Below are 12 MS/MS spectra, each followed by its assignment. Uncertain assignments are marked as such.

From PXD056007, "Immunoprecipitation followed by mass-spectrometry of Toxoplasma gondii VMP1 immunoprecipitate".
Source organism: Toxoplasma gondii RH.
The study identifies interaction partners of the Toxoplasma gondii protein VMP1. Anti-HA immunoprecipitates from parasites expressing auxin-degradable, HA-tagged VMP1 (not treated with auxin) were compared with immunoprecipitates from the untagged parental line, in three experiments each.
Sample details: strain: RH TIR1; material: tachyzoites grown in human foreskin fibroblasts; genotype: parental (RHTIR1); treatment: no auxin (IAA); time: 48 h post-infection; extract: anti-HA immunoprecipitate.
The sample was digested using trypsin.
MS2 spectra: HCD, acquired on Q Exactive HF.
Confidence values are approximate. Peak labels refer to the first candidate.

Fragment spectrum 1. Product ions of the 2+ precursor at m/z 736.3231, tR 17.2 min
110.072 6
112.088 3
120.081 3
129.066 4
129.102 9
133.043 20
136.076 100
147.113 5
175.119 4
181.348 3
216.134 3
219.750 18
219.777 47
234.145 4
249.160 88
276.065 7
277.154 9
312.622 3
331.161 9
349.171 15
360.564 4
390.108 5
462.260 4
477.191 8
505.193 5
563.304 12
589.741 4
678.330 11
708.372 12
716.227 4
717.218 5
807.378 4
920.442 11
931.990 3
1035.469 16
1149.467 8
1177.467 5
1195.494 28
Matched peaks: {"y1 +K": 147.113, "y2 +S": 234.145, "y3 +S[Formyl]": 349.171, "y4 +I": 462.260, "y5 +T": 563.304, "y6 +D": 678.330, "y8 +NQ": 920.442, "y9 +D": 1035.469, "y10 +C[Carbamidomethyl]": 1195.494, "b2 +YI": 277.154, "y1-H2O": 129.102, "y2-H2O": 216.134, "y3-H2O": 331.161, "y10-H2O": 1177.467, "y10-NH3++": 589.741, "a2": 249.160, "internal C[Carbamidomethyl]D": 276.065, "internal C[Carbamidomethyl]DN": 390.108, "C(cam) immonium": 133.043, "Y immonium": 136.076}
ID: YIC[Carbamidomethyl]DNQDTIS[Formyl]SK
How sure: high, 90%
Other candidates: none found
Precursor error: +1.3 ppm; Share of listed intensity explained: 72%; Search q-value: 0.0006; Precursor neutral mass: 1470.632 Da

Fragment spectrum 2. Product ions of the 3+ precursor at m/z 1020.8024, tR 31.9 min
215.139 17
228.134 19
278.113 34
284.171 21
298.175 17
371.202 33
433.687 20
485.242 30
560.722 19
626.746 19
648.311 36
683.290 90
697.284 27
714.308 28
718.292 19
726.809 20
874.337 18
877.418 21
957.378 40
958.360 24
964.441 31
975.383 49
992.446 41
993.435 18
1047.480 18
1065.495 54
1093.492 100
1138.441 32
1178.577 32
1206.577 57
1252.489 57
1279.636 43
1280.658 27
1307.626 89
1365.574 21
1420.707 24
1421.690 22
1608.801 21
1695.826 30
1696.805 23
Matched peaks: {"y2 +HK": 284.171, "y3 +S": 371.202, "y4 +N": 485.242, "y5 +Y": 648.311, "y7 +TQ": 877.418, "y8 +S[Formyl]": 992.446, "y9 +T": 1093.492, "y10 +L": 1206.577, "y11 +T": 1307.626, "y12 +L": 1420.707, "y14 +ST": 1608.801, "y15 +S": 1695.826, "b7": 714.308, "b8 +C[Carbamidomethyl]": 874.337, "b9 +T": 975.383, "b10 +Y": 1138.441, "b11 +N": 1252.489, "b12 +L": 1365.574, "b7-NH3": 697.284, "b9-H2O": 957.378, "b9-NH3": 958.360, "internal TL": 215.139, "internal NL": 228.134, "internal YN": 278.113}
ID: TPQNSADC[Carbamidomethyl]TYNLSSTLTLTS[Formyl]TQYNSHK
How sure: low, 50%
Other candidates: TPQNSADC[Carbamidomethyl]TYNLSSTLT[Formyl]LTSTQYNSHK (very low, 15%); TPQNSADC[Carbamidomethyl]TYNLSSTLTLT[Formyl]STQYNSHK (very low, 15%); something unlisted (very low, 20%)
Same sequence; the site is what is uncertain.
Precursor neutral mass: 3059.385 Da

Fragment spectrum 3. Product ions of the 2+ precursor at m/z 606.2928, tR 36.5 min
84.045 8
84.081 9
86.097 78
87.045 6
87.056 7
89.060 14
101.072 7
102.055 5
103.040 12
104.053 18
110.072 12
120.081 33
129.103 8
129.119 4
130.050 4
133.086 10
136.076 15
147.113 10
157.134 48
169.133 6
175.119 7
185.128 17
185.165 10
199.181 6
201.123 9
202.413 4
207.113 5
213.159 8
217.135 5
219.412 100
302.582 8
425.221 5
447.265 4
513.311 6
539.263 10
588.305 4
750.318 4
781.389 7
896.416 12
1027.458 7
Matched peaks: {"y1 +K": 147.113, "y3 +FM": 425.221, "y4 +N": 539.263, "y6 +EI": 781.389, "y7 +D": 896.416, "y8 +M": 1027.458, "b2 +AL": 185.128, "y1-H2O": 129.103, "a2": 157.134, "E-H2O immonium": 84.045, "K-NH3 immonium": 84.081, "L/I immonium": 86.097, "N immonium": 87.056, "E immonium": 102.055, "M immonium": 104.053, "F immonium": 120.081}
ID: ALMDEINFMK
How sure: very high, 99%
Other candidates: none found
Precursor error: -1.3 ppm; Share of listed intensity explained: 51%; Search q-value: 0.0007; Precursor neutral mass: 1210.571 Da

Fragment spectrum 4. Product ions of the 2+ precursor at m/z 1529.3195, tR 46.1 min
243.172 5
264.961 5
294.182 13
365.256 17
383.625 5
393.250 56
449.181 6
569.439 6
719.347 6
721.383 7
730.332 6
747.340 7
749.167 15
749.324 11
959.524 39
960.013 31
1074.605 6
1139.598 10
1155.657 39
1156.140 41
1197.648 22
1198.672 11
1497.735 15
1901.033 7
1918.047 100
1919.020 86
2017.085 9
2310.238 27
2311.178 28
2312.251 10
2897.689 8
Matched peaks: {"y12": 1197.648, "y19": 1918.047, "y19++": 959.524, "y20 +V": 2017.085, "y23 +PPV": 2310.238, "y23++": 1155.657, "b3 +FWD": 449.181, "b6 +QGL": 747.340, "b10": 1139.598, "y19-NH3": 1901.033, "b6-NH3": 730.332, "a6": 719.347, "internal PPV": 294.182, "internal PPVV": 393.250}
ID: FWDQGLPPVVPPLIGNEPGQASVALVAER at M+1
How sure: low, 55%
Other candidates: something unlisted (low, 45%)
Precursor neutral mass: 3056.624 Da (M+1 peak)

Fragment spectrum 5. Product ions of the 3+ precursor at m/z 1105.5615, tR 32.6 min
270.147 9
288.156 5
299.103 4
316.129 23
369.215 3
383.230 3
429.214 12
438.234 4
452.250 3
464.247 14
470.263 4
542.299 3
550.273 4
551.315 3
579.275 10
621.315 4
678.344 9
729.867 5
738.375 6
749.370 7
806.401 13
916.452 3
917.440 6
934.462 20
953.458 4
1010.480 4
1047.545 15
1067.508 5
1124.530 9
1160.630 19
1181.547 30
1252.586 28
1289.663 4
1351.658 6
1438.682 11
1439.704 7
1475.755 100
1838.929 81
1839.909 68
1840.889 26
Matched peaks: none made
ID: unidentified
Precursor neutral mass: 3313.663 Da

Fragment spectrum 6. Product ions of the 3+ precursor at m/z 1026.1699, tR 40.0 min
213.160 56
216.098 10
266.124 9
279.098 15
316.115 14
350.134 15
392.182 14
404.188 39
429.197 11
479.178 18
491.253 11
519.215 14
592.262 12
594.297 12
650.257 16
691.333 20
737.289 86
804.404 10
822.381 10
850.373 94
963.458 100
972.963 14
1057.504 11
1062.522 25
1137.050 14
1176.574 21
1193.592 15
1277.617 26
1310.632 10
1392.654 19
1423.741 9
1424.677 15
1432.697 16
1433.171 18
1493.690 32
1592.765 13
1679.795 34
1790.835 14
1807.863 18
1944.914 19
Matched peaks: {"y3 +NS[Formyl]R": 404.188, "y4 +D": 519.215, "y5 +M": 650.257, "y6 +S": 737.289, "y7 +L": 850.373, "y8 +I": 963.458, "y9 +V": 1062.522, "y10 +N": 1176.574, "y11 +T": 1277.617, "y12 +D": 1392.654, "y13 +T": 1493.690, "y14 +V": 1592.765, "y15 +S": 1679.795, "y16 +Q": 1807.863, "y17 +H": 1944.914, "y17++": 972.963, "y20++ +SQI": 1137.050, "y21++ +I": 1193.592, "b2 +VL": 213.160, "b4 +YD": 491.253, "b6 +AE": 691.333, "b7 +I": 804.404, "y16-NH3": 1790.835, "internal SQ": 216.098, "internal HQ": 266.124, "internal YD": 279.098, "internal DAE": 316.115, "internal YDA": 350.134, "internal LYD": 392.182, "internal DAEI": 429.197, "internal YDAE": 479.178}
ID: VLYDAEISQIHQSVTDTNVILSMDNS[Formyl]R
How sure: high, 85%
Other candidates: something unlisted (very low, 15%)
Precursor error: +1.9 ppm; Share of listed intensity explained: 88%; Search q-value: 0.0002; Precursor neutral mass: 3075.488 Da

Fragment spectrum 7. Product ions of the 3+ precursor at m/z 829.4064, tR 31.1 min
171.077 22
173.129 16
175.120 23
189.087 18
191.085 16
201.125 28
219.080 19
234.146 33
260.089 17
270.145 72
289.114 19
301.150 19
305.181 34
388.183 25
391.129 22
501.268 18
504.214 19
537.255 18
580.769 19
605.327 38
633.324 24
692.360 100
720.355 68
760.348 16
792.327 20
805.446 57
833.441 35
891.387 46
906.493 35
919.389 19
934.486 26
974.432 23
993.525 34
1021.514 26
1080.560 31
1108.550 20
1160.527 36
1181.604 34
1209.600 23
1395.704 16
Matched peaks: none made
ID: none found
Precursor neutral mass: 2485.197 Da

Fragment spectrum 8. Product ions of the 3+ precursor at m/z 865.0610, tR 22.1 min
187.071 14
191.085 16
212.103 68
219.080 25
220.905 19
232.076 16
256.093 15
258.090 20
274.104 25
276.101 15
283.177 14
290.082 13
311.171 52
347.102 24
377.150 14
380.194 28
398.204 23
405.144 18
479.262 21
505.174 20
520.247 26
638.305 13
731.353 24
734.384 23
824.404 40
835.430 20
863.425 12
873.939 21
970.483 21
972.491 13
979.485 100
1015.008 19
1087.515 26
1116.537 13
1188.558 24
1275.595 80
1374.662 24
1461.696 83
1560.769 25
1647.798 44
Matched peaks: {"y6": 520.247, "y8 +TI": 734.384, "y9 +T": 835.430, "y10 +H": 972.491, "y11 +S[Formyl]": 1087.515, "y12 +T": 1188.558, "y13 +S": 1275.595, "y13++": 638.305, "y14 +V": 1374.662, "y15 +S": 1461.696, "y15++": 731.353, "y16 +V": 1560.769, "y17 +S": 1647.798, "y17++": 824.404, "y18++ +V": 873.939, "y20++ +PN": 979.485, "y21++ +A": 1015.008, "b2 +MS": 219.080, "b3 +G": 276.101, "b4 +E": 405.144, "y20-H2O++": 970.483, "b3-H2O": 258.090, "a2": 191.085, "a4": 377.150, "internal GE": 187.071, "internal PN": 212.103, "internal C[Carbamidomethyl]A": 232.076, "internal SGE-H2O": 256.093, "internal SGE": 274.104, "internal EC[Carbamidomethyl]": 290.082, "internal PNV": 311.171, "internal GEC[Carbamidomethyl]": 347.102, "internal PNVS": 398.204}
ID: MSGEC[Carbamidomethyl]APNVSVSVSTS[Formyl]HTTISGGGSR
How sure: high, 85%
Other candidates: something unlisted (very low, 15%)
Precursor error: +2.6 ppm; Share of listed intensity explained: 88%; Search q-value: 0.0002; Precursor neutral mass: 2592.161 Da

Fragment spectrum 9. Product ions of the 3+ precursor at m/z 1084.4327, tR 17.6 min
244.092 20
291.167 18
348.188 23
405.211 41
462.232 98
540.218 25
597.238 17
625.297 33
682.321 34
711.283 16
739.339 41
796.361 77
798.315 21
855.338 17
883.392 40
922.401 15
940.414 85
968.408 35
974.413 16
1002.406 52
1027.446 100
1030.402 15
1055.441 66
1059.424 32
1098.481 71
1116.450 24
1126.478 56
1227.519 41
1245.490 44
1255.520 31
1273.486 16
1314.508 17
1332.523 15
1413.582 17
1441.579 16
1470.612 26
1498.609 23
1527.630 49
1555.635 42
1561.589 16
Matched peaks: {"y3 +SGK": 291.167, "y4 +G": 348.188, "y5 +G": 405.211, "y6 +G": 462.232, "y7 +Y": 625.297, "y8 +G": 682.321, "y9 +G": 739.339, "y10 +G": 796.361, "y11 +S": 883.392, "y12 +G": 940.414, "y13 +S": 1027.446, "y14 +A": 1098.481, "y15 +E": 1227.519, "y17 +GE": 1413.582, "y18 +G": 1470.612, "y19 +G": 1527.630, "b7": 540.218, "b8 +G": 597.238, "b10 +GG": 711.283, "b11 +S": 798.315, "b12 +G": 855.338, "b13 +F": 1002.406, "b14 +G": 1059.424, "b15 +G": 1116.450, "b16 +E": 1245.490, "b17 +S": 1332.523, "b20 +GGS[Formyl]": 1561.589, "y12-H2O": 922.401, "b17-H2O": 1314.508, "a13": 974.413, "internal GGE": 244.092}
ID: GGSGGSHGGGSGFGGESGGS[Formyl]YGGGEEASGSGGGYGGGSGK
How sure: low, 55%
Other candidates: GGSGGSHGGGSGFGGESGGSYGGGEEAS[Formyl]GSGGGYGGGSGK (very low, 25%); something unlisted (very low, 20%)
Same sequence; the site is what is uncertain.
Precursor neutral mass: 3250.276 Da

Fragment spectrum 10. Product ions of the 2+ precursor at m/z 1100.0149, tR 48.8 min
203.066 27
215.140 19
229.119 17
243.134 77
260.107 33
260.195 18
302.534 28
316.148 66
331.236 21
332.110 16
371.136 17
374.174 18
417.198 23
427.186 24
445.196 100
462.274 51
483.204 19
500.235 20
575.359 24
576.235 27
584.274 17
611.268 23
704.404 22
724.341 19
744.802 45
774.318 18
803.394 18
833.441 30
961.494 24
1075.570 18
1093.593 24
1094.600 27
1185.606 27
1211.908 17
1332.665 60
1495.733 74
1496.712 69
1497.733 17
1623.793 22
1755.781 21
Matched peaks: {"y2 +LK": 260.195, "y3 +A": 331.236, "y4 +M": 462.274, "y5 +L": 575.359, "y6 +E": 704.404, "y7 +E": 833.441, "y8 +Q": 961.494, "y11 +ET[Formyl]L": 1332.665, "y12 +Y": 1495.733, "y13 +Q": 1623.793, "b2 +SD": 203.066, "b3 +L": 316.148, "b4 +E": 445.196, "b5 +M": 576.235, "y10-H2O": 1185.606, "y13-H2O++": 803.394, "b4-H2O": 427.186, "a4": 417.198, "internal LE-CO": 215.140, "internal DL": 229.119, "internal LE": 243.134, "internal MQ": 260.107, "internal LEM": 374.174, "internal ET[Formyl]LQ": 500.235}
ID: SDLEMQYET[Formyl]LQEELMALK
How sure: high, 85%
Other candidates: something unlisted (very low, 15%)
Precursor error: +1.3 ppm; Share of listed intensity explained: 68%; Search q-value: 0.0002; Precursor neutral mass: 2198.015 Da

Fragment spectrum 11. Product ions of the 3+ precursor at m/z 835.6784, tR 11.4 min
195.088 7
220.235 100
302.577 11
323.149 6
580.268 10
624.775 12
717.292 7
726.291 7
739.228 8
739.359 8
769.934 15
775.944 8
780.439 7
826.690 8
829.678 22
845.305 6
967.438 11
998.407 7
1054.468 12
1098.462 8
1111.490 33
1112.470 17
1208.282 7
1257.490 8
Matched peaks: {"y6": 580.268, "y10": 967.438, "y11 +S": 1054.468, "y12 +G": 1111.490, "y13++ +H": 624.775, "y23++": 1098.462, "b2 +HG": 195.088, "b13": 1257.490, "b15++ +HG": 726.291, "b15-H2O++": 717.292, "prec-H2O+++": 829.678, "internal GQH": 323.149}
ID: HGS[Formyl]GSGHSSSYGQHGSGSGWSSSSGR
How sure: very low, 10%
Other candidates: HGSGS[Formyl]GHSSSYGQHGSGSGWSSSSGR (very low, 5%); HGSGSGHS[Formyl]SSYGQHGSGSGWSSSSGR (very low, 5%); HGSGSGHSS[Formyl]SYGQHGSGSGWSSSSGR (very low, 5%); something unlisted (moderate, 75%)
Same sequence; the site is what is uncertain.
Precursor neutral mass: 2504.013 Da

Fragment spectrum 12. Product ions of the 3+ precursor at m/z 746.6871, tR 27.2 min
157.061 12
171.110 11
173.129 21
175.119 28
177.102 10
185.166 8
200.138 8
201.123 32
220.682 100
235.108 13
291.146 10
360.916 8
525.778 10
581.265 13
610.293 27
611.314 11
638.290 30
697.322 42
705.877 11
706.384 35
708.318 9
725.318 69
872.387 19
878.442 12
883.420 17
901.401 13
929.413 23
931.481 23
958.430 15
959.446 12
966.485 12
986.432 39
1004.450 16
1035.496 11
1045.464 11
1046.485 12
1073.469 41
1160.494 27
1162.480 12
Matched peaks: {"y1 +R": 175.119, "y5": 581.265, "y6 +G": 638.290, "y7 +S": 725.318, "y8 +F": 872.387, "y9 +G": 929.413, "y10 +G": 986.432, "y11 +S": 1073.469, "y12 +S": 1160.494, "b2 +IS": 201.123, "b11": 931.481, "a2": 173.129, "internal FS": 235.108}
ID: ISSSKGSLGGGFSSGGFSGGSFS[Formyl]R
How sure: very low, 20%
Other candidates: ISSSKGSLGGGFSSGGFSGGS[Formyl]FSR (very low, 20%); something unlisted (low, 60%)
Same sequence; the site is what is uncertain.
Precursor neutral mass: 2237.039 Da